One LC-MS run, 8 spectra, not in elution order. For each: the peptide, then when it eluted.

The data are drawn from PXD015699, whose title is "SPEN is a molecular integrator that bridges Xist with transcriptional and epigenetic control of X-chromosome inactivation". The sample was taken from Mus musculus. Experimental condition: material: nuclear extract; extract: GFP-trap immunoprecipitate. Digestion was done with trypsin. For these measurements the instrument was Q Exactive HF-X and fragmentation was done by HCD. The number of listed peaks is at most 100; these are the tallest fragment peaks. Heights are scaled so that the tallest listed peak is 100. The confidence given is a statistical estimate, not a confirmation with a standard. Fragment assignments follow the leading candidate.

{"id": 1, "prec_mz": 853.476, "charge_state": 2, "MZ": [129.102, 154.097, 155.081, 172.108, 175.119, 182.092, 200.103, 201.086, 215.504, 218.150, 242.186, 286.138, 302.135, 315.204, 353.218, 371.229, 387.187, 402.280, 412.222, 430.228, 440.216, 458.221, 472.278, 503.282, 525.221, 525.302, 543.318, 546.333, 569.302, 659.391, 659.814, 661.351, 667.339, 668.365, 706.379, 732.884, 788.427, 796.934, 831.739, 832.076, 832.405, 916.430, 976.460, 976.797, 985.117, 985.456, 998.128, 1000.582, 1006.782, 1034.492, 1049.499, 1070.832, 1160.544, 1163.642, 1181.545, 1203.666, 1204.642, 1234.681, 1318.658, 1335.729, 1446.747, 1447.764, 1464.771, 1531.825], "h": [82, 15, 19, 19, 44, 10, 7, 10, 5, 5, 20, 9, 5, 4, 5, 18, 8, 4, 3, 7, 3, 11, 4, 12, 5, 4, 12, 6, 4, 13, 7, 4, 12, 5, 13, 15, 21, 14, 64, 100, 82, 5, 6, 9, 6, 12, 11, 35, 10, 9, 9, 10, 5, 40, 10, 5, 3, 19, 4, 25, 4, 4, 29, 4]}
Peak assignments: 129.102 y1-H2O; 218.150 y2; 242.186 b2; 286.138 internal PST; 302.135 internal ETA; 353.218 b3-H2O; 371.229 b3; 430.228 internal KETA; 472.278 b4; 503.282 y5; 525.302 b5-H2O; 543.318 b5; 659.391 y6; 668.365 y12++; 706.379 b6; 732.884 y13++; 788.427 y7; 796.934 y14++; 1000.582 y9; 1163.642 y10; 1203.666 b10; 1234.681 y11; 1335.729 y12; 1446.747 y13-H2O; 1464.771 y13
Call: LKETAYIVERPSTAK
Conf.: high, 99%
Recorded at 30.4 min

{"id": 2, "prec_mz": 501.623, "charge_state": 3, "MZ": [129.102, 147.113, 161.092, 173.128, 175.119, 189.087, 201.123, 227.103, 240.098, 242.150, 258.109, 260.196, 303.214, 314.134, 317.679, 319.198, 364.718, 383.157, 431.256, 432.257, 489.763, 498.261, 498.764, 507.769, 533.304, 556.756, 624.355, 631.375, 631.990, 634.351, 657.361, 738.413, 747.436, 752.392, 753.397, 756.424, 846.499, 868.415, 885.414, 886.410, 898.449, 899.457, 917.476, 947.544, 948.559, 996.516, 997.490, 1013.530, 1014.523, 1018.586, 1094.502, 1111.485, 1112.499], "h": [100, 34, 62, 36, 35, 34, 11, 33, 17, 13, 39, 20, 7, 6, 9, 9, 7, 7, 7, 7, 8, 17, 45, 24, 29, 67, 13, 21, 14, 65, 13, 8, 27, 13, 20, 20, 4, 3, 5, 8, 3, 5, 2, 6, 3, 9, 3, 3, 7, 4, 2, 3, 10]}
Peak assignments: 129.102 y1-H2O; 147.113 y1; 242.150 b2; 303.214 y2; 317.679 y5++; 432.257 y3; 533.304 y4; 634.351 y5; 657.361 b6; 738.413 b7-H2O; 747.436 y6; 756.424 b7; 846.499 y7; 947.544 y8; 1018.586 y9
Call: LQDKATVLTTERK
Conf.: high, 99%
Recorded at 24.6 min

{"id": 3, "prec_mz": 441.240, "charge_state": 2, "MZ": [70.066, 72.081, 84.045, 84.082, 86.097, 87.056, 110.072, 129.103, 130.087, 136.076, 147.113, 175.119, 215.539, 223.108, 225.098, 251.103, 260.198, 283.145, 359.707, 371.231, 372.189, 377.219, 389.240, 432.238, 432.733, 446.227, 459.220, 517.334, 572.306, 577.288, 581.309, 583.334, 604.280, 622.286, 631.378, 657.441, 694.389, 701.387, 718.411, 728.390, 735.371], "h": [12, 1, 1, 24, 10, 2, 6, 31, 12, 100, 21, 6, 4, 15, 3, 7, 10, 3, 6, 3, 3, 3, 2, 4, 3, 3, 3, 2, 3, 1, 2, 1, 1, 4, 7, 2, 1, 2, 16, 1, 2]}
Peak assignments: 84.045 immonium E-H2O; 84.082 immonium K-NH3; 86.097 immonium L/I; 87.056 immonium N; 129.103 y1-H2O; 130.087 y1-NH3; 136.076 immonium Y; 147.113 y1; 223.108 a2; 251.103 b2; 260.198 y2; 359.707 y6++; 371.231 y3-H2O; 372.189 internal NKE; 389.240 y3; 432.238 parent-H2O++; 432.733 parent-NH3++; 459.220 internal SNKE; 517.334 y4; 622.286 b5; 631.378 y5; 701.387 y6-NH3; 718.411 y6; 735.371 b6
Call: YSNKELK
Conf.: high, 99%
Recorded at 17.3 min

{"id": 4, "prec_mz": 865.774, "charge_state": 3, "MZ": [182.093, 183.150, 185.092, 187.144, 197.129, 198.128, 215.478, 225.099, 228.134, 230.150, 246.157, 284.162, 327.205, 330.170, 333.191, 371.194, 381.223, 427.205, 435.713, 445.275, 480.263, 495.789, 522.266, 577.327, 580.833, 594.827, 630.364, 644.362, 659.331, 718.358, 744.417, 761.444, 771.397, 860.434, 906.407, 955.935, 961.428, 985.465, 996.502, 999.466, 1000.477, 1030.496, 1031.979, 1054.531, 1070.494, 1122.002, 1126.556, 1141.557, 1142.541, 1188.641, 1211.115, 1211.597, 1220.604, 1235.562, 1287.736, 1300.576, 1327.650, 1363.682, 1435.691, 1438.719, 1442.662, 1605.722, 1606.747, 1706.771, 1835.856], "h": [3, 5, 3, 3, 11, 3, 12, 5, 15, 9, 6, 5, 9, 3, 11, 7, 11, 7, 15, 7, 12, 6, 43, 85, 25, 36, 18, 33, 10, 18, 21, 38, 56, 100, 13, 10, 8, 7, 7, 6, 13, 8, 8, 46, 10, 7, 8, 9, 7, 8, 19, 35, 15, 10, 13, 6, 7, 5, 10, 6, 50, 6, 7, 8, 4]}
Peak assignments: 228.134 b2; 230.150 internal TK; 327.205 b3; 381.223 y6++; 445.275 y7++; 495.789 y8++; 577.327 y9++; 744.417 y6-NH3; 761.444 y6; 771.397 y12++; 1000.477 y16++; 1054.531 b9; 1126.556 y18-NH3++; 1141.557 b10; 1211.115 b20++; 1327.650 b11; 1442.662 b12; 1605.722 b13; 1706.771 b14
Call: LNVIRNDNDSWDYTKPYLGRR
Conf.: high, 99%
Recorded at 49.5 min

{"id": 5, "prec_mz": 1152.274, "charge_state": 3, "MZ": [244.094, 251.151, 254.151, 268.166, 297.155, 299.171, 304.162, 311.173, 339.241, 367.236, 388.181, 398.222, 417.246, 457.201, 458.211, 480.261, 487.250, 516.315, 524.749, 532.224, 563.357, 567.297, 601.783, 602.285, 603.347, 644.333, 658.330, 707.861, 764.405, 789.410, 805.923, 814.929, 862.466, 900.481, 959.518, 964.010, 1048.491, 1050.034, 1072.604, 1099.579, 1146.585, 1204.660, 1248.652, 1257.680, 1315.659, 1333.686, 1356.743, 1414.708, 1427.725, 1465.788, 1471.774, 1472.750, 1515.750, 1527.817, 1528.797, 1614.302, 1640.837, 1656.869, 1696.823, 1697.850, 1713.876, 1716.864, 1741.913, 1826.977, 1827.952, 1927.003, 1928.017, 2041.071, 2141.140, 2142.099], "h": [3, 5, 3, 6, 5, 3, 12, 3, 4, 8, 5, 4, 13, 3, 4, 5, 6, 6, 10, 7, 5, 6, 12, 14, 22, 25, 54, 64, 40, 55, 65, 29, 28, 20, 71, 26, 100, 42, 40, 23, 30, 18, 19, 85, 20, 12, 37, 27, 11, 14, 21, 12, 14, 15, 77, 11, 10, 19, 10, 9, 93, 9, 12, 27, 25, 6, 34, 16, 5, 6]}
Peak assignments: 268.166 internal PGL; 299.171 internal LGQ; 304.162 y2; 367.236 internal PGLV; 417.246 y3; 480.261 b4; 516.315 y4; 524.749 b9++; 567.297 b5; 601.783 b11++; 602.285 b11++ iso1; 603.347 y5; 658.330 b12++; 707.861 b13++; 764.405 b14++; 789.410 y7; 805.923 b15-H2O++; 814.929 b15++; 862.466 b16-H2O++; 959.518 y9; 964.010 b18++; 1048.491 b9; 1050.034 b20++; 1072.604 y10; 1099.579 b21++; 1146.585 parent-NH3+++; 1248.652 b24++; 1257.680 y12; 1315.659 b12; 1333.686 b26++; 1356.743 y13; 1414.708 b13; 1471.774 y14; 1527.817 b14; 1528.797 y15; 1640.837 b32++; 1656.869 y16; 1713.876 y17; 1741.913 b16; 1826.977 y18; 1927.003 b18; 1928.017 y19; 2041.071 y20
Call: VSHRSHNTEPGLVLTLGQGDVGQLGLGESVLER
Conf.: high, 99%
Recorded at 68.3 min

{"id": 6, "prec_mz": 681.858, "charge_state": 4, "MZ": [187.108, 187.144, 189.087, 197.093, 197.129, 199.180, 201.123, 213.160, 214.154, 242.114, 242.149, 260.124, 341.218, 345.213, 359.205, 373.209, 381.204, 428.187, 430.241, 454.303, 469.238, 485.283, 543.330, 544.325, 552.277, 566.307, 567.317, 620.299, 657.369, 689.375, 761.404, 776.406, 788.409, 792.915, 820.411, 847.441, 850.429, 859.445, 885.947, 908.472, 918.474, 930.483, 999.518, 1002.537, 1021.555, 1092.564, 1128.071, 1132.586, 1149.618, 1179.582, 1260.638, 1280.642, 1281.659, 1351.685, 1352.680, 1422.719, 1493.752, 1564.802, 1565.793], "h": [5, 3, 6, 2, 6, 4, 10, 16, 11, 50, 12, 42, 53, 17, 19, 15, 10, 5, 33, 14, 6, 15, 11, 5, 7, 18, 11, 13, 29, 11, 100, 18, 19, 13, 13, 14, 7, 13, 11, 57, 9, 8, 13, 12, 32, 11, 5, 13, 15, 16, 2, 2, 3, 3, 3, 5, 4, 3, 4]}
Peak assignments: 189.087 b2; 242.114 b3-H2O; 260.124 b3; 345.213 a4; 359.205 y3; 373.209 b4; 430.241 y4; 469.238 internal PASVN; 543.330 y5; 657.369 y6; 788.409 y7; 792.915 y16++; 850.429 y17++; 859.445 y8; 885.947 y18++; 930.483 y9; 999.518 y20++; 1092.564 y22++; 1128.071 y23++; 1564.802 b16-NH3; 1565.793 b16-NH3 iso1
Call: TSAIPASVNLADSRTPAAAAAMNLASPR
Conf.: high, 99%
Looks chimeric with: LVQLFPSDTTLK (2+), giving 213.160 b2; 341.218 b3; 454.303 b4; 761.404 y7; 908.472 y8; 1021.555 y9; 1149.618 y10
Recorded at 68.0 min

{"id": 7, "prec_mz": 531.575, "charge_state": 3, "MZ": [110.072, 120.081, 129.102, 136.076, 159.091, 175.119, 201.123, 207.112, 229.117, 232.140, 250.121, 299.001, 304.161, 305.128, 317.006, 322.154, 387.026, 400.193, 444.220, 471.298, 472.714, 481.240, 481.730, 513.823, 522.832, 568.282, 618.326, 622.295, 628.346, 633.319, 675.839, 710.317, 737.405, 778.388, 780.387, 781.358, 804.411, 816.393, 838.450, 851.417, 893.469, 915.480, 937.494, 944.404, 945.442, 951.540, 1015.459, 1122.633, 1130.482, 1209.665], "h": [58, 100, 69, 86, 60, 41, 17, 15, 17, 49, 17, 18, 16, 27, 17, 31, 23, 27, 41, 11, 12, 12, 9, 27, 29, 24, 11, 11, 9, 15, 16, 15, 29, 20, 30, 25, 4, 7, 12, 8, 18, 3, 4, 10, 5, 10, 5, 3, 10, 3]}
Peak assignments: 110.072 immonium H; 136.076 immonium Y; 159.091 immonium W; 175.119 y1; 232.140 y2; 322.154 a2; 444.220 y4; 472.714 y8++; 622.295 y11++; 710.317 y6; 781.358 y7; 1015.459 y9; 1130.482 y10
Call: WYLDAYAEHPDGR
Conf.: high, 99%
Looks chimeric with: RDQPAFTPSGILTPHALGSR (4+), giving 400.193 b3; 568.282 b5; 737.405 y7; 838.450 y8; 951.540 y9
Recorded at 54.7 min

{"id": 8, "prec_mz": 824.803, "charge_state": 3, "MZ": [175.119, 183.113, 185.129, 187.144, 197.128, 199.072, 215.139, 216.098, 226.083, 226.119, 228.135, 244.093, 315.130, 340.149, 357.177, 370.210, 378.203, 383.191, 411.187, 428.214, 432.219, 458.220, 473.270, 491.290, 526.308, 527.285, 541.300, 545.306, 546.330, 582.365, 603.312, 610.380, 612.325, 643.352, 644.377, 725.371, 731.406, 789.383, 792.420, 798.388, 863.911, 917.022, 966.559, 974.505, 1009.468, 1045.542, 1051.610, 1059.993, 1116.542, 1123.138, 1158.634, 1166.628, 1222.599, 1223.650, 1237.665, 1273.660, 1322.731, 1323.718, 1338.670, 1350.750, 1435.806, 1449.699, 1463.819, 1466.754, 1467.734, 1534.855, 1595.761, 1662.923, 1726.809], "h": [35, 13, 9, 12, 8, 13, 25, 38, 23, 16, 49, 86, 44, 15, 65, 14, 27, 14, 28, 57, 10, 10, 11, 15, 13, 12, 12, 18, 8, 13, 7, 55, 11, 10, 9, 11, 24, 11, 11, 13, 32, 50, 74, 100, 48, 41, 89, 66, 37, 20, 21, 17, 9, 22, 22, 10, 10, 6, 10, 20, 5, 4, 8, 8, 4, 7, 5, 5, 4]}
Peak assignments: 228.135 b2; 315.130 internal NEA; 340.149 b3-NH3; 357.177 b3; 370.210 internal AVQA; 411.187 b4-NH3; 428.214 b4; 526.308 y9++; 541.300 b5; 610.380 y5; 917.022 y17++; 966.559 y18++; 1051.610 y9; 1123.138 y21++; 1166.628 y10; 1237.665 y11; 1350.750 y12; 1662.923 y15
Call: INEAIVAVQAIIADPKTDHRLGK
Conf.: high, 99%
Looks chimeric with: NELTYQMEQDHNLQSVLQER (3+), giving 175.119 y1; 244.093 b2; 432.219 y3; 545.306 y4; 644.377 y5; 731.406 y6; 1223.650 y10; 1338.670 y11; 1726.809 y14
Recorded at 62.7 min